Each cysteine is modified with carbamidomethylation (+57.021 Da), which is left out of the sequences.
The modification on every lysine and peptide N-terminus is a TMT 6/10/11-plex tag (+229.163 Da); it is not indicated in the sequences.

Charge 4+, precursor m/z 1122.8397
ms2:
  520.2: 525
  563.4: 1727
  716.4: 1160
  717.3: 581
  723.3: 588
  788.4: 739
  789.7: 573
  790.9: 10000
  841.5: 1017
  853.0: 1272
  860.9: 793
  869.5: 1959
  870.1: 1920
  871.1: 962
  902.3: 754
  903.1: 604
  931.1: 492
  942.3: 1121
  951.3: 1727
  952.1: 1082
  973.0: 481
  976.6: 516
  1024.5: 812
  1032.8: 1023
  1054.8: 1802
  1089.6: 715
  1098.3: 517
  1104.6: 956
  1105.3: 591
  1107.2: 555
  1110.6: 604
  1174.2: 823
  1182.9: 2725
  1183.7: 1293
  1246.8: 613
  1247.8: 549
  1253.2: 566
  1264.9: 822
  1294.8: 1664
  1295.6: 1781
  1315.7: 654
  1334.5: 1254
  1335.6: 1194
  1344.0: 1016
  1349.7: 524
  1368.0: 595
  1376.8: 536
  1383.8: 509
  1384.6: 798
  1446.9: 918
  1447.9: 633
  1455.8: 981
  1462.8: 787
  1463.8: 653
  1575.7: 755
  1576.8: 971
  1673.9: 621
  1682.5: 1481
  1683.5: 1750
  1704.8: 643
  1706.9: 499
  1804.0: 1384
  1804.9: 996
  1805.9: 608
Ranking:
- EFLDLEQSGTLLEVGTYEGNYYGTPKPPSQPVSGK: 99%
Elemental formula: C195[13C]12H318N43[15N]3O64; Mass error: -1.3 ppm; Cleavages seen: 16 of 34; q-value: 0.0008; Organism: Homo sapiens; Observed mass: 4487.330 Da; Order not fixed by the main ion series: E1-E6, S8-T10, G15-Y17, E18-G19, G23-T24, P25-K26, P27-Q30, P31-V32, S33-K35
Ions assigned: 520.2 -> y3, 563.4 -> y9^2, 716.4 -> y5, 717.3 -> y5 13C, 790.9 -> y11^2, 853.0 -> b13^2, 869.5 -> y13^2, 951.3 -> y14^2, 976.6 -> b6, 1032.8 -> y15^2, 1089.6 -> y16^2, 1104.6 -> b7, 1182.9 -> y18^2, 1294.8 -> b21^2, 1349.7 -> b10, 1383.8 -> y22-H2O^2, 1462.8 -> b11, 1463.8 -> b11 13C, 1575.7 -> b12, 1682.5 -> b26^2, 1704.8 -> b13, 1804.0 -> b14, 1804.9 -> b14 13C

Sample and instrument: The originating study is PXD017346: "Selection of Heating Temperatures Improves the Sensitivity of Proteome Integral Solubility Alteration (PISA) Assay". Sampled organism(s): Homo sapiens. Conditions of this sample: material: cell line lysate. Proteins were digested with trypsin. Mass spectrometer: Orbitrap Fusion. Fragmentation method: CID. Expect fragment mass errors of up to 0.5 m/z.